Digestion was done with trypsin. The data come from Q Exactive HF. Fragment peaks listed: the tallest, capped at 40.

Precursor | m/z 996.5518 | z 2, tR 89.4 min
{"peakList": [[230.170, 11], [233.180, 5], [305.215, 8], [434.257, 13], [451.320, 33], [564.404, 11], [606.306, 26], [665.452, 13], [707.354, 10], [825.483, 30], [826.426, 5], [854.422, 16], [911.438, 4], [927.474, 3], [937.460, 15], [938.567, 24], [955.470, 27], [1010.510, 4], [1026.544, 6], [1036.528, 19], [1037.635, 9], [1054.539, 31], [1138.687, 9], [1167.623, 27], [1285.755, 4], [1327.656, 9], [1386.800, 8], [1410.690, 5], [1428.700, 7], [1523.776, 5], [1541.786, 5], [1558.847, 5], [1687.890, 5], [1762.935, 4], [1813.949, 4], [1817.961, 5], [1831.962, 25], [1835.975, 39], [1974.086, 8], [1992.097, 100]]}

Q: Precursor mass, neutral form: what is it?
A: With 1.00728 as the proton mass, (m/z − 1.00728) × 2 = 1991.089 Da.

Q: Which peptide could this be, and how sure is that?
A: [TMTpro]-EGDTFTVIC[Carbamidomethyl]TIK[TMTpro], probability 99%

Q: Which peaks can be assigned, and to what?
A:
cleaved tag	305.215
b1	434.257
y1	451.320
y2	564.404
b3	606.306
y3	665.452
b4	707.354
y4	825.483
a5	826.426
b5	854.422
a6	927.474
b6-18	937.460
y5	938.567
b6	955.470
a7	1026.544
b7-18	1036.528
y6	1037.635
b7	1054.539
y7	1138.687
b8	1167.623
y8	1285.755
b9	1327.656
y9	1386.800
b10-18	1410.690
b10	1428.700
b11-18	1523.776
b11	1541.786
y11	1558.847
parent	1992.097

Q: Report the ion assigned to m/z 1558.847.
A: The m/z 1558.847 peak is y11, meaning the last 11 residues (GDTFTVICTIK), charge 1+.

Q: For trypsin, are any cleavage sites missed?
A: No missed cleavages.

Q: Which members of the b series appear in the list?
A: b1, b3, b4, b5, b6, b7, b8, b9, b10 and b11.

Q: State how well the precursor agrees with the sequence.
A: Calc. m/z 996.5520, error -0.2 ppm.